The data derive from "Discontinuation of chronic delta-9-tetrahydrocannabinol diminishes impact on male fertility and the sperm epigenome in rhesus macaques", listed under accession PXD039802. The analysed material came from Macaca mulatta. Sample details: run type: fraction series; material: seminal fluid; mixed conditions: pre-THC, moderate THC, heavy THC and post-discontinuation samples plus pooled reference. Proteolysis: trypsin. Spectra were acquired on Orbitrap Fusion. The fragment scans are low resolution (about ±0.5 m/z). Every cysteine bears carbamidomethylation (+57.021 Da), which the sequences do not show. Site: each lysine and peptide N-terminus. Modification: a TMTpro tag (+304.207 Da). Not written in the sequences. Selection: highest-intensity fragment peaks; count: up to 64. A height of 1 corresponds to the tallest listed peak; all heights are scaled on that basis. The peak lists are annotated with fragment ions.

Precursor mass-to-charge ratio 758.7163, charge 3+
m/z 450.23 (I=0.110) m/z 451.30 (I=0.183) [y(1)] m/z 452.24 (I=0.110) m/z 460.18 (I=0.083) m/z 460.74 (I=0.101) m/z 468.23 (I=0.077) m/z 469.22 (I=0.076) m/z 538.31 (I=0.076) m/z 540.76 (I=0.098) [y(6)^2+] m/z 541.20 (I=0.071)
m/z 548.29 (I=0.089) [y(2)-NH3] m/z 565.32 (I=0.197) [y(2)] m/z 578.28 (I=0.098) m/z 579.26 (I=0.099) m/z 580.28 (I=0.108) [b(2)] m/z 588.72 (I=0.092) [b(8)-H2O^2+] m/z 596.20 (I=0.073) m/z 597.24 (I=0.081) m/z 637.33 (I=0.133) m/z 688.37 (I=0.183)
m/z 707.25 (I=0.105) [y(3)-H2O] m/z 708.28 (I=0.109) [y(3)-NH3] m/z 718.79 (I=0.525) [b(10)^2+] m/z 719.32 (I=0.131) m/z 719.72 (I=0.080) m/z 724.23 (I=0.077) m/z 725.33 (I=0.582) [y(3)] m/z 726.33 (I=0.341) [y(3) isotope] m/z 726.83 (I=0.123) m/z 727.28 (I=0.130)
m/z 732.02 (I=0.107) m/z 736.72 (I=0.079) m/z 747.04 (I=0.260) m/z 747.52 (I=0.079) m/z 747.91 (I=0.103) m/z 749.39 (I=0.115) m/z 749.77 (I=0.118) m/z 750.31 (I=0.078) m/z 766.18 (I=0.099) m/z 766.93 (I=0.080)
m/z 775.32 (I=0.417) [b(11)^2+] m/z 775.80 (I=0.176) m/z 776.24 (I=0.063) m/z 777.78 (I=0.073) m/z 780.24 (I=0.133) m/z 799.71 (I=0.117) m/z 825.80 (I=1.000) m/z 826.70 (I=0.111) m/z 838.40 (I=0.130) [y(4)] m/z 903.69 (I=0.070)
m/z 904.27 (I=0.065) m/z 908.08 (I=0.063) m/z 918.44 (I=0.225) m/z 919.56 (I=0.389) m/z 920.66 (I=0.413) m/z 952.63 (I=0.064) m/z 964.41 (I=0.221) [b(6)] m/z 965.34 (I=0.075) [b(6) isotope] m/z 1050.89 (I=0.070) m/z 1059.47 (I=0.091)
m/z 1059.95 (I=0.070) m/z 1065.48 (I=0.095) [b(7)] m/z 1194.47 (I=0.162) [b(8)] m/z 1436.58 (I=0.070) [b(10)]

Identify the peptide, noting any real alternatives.
DCIGDVTENQICNK (confidence 99%)

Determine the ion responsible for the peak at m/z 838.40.
m/z 838.40 is y(4): the last 4 residues (ICNK), charge 1+.

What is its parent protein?
Thrombospondin-1 (EGK_17345, G7MWM2), residues 530 to 543 (not unique: other genes encoding it, 1).

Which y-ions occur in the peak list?
y1, y2, y3, y4 and y6.